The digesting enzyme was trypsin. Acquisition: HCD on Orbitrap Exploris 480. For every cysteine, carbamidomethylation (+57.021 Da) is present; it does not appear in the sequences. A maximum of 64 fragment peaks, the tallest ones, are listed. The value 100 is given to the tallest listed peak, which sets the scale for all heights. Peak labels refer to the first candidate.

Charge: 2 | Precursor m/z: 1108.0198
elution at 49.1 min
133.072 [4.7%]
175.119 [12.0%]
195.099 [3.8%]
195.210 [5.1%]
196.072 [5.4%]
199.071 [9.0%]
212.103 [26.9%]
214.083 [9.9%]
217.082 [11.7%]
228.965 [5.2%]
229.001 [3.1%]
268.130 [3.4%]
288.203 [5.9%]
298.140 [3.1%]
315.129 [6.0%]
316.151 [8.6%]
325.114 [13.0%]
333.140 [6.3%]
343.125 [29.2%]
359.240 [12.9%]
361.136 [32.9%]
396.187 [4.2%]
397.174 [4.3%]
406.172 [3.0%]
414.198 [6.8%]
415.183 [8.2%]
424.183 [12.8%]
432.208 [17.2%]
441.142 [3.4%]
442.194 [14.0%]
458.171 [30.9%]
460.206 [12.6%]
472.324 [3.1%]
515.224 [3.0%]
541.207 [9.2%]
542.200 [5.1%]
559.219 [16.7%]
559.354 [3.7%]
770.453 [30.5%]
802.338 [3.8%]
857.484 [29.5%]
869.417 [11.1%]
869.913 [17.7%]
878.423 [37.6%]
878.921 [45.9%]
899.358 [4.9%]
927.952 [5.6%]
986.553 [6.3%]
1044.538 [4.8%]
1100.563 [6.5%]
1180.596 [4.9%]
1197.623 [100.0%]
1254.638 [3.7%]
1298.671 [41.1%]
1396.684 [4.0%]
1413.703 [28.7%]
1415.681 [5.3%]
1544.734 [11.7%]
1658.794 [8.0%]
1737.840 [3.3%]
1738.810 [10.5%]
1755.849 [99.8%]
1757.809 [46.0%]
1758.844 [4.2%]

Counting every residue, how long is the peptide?
The peptide is 21 residues long.

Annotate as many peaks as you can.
{"175.119": "y1 +R", "288.203": "y2 +L", "359.240": "y3 +A", "472.324": "y4 +L", "559.354": "y5 +S", "770.453": "y7 +PN", "857.484": "y8 +S", "1100.563": "y10 +NE", "1197.623": "y11 +P", "1298.671": "y12 +T", "1413.703": "y13 +D", "1544.734": "y14 +M", "1658.794": "y15 +N", "1755.849": "y16 +P", "878.423": "y16 2+", "927.952": "y17 2+ +V", "361.136": "b4", "460.206": "b5 +V", "802.338": "b8 +PNM", "1180.596": "y11-NH3", "1396.684": "y13-NH3", "1737.840": "y16-H2O", "1738.810": "y16-NH3", "869.417": "y16-H2O 2+", "869.913": "y16-NH3 2+", "214.083": "b3-H2O", "343.125": "b4-H2O", "442.194": "b5-H2O", "899.358": "b9-H2O", "333.140": "a4", "432.208": "a5", "199.071": "internal SE-H2O", "212.103": "internal PN", "217.082": "internal SE", "298.140": "internal SEV-H2O", "316.151": "internal SEV", "458.171": "internal PNMD", "559.219": "internal PNMDT", "878.921": "y16 2+ 13C"}

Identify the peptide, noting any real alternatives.
GSSEVPNMDTPNESPNSLALR
Certainty: 99%

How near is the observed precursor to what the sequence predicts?
The calculated m/z is 1108.0184, so the error is +1.3 ppm.

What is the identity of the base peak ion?
The peak at m/z 1197.623 comes from y11, that is, the last 11 residues (PNESPNSLALR), charge 1+.

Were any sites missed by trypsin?
None.